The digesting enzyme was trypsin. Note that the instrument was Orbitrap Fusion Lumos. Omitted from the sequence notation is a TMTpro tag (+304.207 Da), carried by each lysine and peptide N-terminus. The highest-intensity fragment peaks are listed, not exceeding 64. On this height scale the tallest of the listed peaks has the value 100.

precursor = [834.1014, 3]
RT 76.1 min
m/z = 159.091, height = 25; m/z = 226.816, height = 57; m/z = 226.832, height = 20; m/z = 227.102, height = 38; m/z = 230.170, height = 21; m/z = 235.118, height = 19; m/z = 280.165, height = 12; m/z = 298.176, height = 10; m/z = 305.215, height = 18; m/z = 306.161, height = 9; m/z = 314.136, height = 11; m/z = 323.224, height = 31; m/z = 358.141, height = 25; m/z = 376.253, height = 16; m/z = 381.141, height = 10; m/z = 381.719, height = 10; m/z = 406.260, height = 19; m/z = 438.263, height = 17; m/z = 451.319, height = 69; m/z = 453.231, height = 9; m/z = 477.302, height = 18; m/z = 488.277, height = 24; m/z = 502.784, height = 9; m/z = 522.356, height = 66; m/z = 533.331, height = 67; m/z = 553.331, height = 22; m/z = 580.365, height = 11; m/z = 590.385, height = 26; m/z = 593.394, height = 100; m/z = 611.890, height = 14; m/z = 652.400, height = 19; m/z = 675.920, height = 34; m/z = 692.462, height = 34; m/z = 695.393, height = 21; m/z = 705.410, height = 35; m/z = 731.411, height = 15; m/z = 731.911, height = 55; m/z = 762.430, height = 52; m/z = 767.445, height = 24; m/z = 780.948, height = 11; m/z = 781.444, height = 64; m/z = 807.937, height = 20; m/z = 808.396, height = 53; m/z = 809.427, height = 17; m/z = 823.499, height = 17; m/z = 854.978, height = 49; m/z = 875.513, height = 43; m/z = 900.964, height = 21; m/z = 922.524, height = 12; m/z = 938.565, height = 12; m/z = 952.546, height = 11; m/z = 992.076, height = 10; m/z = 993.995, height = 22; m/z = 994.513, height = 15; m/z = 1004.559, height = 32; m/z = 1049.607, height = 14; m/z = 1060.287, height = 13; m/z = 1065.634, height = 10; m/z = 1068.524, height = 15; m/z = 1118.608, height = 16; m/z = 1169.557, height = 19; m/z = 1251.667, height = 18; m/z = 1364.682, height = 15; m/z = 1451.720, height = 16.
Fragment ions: 305.215 tag ion, 314.136 internal SPE, 358.141 internal PEM, 376.253 b1, 451.319 y1, 477.302 b2, 522.356 y2, 590.385 b3, 593.394 y3, 692.462 y4, 705.410 b4, 762.430 b5, 823.499 y5, 875.513 b6, 952.546 y6, 1004.559 b7, 1049.607 y7, 1118.608 b8, 1251.667 y9, 1364.682 b10, 1451.720 b11
Proposed peptide: ATIDGLENMN(+0.98)SPEMVAAK [near certain, 98%]
PTMs: deamidation on N10
Calculated monoisotopic mass: 2499.2846 Da
Precursor error: -0.9 ppm